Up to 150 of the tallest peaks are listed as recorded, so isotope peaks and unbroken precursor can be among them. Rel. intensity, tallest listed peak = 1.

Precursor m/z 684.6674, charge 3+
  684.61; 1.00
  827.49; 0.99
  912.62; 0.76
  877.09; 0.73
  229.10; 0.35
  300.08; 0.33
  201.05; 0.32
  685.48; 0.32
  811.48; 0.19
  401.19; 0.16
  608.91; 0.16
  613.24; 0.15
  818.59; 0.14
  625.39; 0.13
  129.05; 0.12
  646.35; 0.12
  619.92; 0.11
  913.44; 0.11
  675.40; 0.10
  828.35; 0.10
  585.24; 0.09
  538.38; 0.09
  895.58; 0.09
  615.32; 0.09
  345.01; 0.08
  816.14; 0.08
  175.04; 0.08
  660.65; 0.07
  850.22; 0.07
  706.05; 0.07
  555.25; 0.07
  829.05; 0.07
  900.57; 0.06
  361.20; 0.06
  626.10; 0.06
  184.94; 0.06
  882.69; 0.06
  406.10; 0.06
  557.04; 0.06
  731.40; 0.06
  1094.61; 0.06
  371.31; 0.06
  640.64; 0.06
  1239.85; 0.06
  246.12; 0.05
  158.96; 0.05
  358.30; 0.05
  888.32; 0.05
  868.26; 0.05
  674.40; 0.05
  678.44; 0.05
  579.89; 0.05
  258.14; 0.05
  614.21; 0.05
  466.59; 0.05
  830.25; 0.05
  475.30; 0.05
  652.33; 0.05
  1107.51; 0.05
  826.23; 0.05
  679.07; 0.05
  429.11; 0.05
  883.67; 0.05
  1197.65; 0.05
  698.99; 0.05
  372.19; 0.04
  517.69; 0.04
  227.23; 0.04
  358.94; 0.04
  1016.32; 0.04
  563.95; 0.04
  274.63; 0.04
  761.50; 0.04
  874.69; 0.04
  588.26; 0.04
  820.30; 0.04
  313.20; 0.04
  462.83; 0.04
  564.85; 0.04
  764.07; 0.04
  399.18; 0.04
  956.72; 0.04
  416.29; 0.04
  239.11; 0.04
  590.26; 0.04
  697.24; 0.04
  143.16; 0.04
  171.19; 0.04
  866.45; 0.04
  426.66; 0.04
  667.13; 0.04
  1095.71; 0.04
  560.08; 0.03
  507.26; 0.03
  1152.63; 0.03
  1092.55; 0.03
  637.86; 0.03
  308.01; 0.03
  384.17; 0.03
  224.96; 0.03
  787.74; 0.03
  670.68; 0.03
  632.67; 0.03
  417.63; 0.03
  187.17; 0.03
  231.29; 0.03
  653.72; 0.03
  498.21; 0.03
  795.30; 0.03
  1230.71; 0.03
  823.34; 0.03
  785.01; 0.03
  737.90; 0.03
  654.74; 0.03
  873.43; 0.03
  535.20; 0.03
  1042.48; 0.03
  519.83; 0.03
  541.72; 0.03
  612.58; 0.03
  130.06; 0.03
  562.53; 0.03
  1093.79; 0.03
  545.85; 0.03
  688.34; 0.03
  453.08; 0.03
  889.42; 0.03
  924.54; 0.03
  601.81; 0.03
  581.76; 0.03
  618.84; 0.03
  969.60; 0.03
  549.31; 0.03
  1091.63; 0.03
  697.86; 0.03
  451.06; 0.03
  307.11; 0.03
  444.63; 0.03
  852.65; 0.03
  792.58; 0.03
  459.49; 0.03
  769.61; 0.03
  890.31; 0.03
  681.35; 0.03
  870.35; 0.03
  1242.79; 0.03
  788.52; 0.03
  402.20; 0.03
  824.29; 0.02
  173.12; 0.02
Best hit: DLAVGADRGGSEIWSHPER [99%]
Mods: none; Formula: C87H134N28O30; Explained intensity: 39%; Stretches of unproven order: D1-L2, G5-G9, G10-E12, P17-R19
Marked peaks:
201.05 a(2) or y(3)^2
229.10 b(2)
300.08 b(3)
401.19 y(3)
402.20 y(3) iso1
538.38 y(4)
585.24 y(16)^3
608.91 y(17)^3
625.39 y(5)
811.48 y(6)
818.59 y(15)-H2O^2
827.49 y(15)^2
877.09 y(16)^2
895.58 b(10)-NH3
912.62 y(17)^2 or b(10)
924.54 y(7)
1197.65 y(10)

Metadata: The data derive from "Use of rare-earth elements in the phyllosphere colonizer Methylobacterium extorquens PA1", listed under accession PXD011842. Species of origin: Methylorubrum extorquens PA1. Conditions of this sample: strain: PA1; material: bacterial cells. Proteolysis was carried out with trypsin. The instrument was Orbitrap Fusion, and the fragmentation method was HCD. The fragment scans are low resolution (about ±0.5 m/z).